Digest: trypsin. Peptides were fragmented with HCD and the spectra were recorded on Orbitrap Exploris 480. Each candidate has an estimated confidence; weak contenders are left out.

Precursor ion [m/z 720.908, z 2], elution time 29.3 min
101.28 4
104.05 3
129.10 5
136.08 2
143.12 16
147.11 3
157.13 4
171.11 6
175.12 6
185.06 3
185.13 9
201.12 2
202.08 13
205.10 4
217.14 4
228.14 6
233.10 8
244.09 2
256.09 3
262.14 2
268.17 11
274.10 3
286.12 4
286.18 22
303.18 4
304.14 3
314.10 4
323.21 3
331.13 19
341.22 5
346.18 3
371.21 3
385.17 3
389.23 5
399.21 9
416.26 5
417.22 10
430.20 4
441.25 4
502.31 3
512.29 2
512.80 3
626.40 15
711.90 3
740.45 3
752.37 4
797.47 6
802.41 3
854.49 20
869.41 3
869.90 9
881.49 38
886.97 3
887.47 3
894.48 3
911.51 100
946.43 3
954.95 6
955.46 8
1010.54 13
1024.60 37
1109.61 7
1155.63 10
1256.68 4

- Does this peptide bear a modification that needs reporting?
  No.

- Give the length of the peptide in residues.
  The peptide is 14 residues long.

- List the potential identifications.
  LATMIGGGNPILQR - confident, 99%

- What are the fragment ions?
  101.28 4 ?
104.05 3 M immonium
129.10 5 ?
136.08 2 ?
143.12 16 int. IG-CO
147.11 3 ?
157.13 4 a2
171.11 6 int. IG
175.12 6 y1
185.06 3 ?
185.13 9 b2
201.12 2 ?
202.08 13 ?
205.10 4 int. TM-CO
217.14 4 ?
228.14 6 int. IGG
233.10 8 int. TM
244.09 2 ?
256.09 3 ?
262.14 2 ?
268.17 11 b3-H2O
274.10 3 ?
286.12 4 ?
286.18 22 b3
303.18 4 y2
304.14 3 int. ATM
314.10 4 ?
323.21 3 ?
331.13 19 ?
341.22 5 ?
346.18 3 int. TMI
371.21 3 ?
385.17 3 ?
389.23 5 a4
399.21 9 b4-H2O
416.26 5 y3
417.22 10 b4
430.20 4 ?
441.25 4 ?
502.31 3 ?
512.29 2 b5-H2O
512.80 3 y10²⁺
626.40 15 y5
711.90 3 p-H2O²⁺
740.45 3 y6
752.37 4 ?
797.47 6 y7
802.41 3 ?
854.49 20 y8
869.41 3 ?
869.90 9 ?
881.49 38 ?
886.97 3 ?
887.47 3 ?
894.48 3 y9-NH3
911.51 100 y9
946.43 3 ?
954.95 6 ?
955.46 8 ?
1010.54 13 ?
1024.60 37 y10
1109.61 7 ?
1155.63 10 y11
1256.68 4 y12
Looks chimeric with: SNEVEPGYLYIR, 2+, precursor 720.37. Ions: b2 202.08, b3 331.13, b4 430.20, y7 881.49, y8 1010.54, y9 1109.61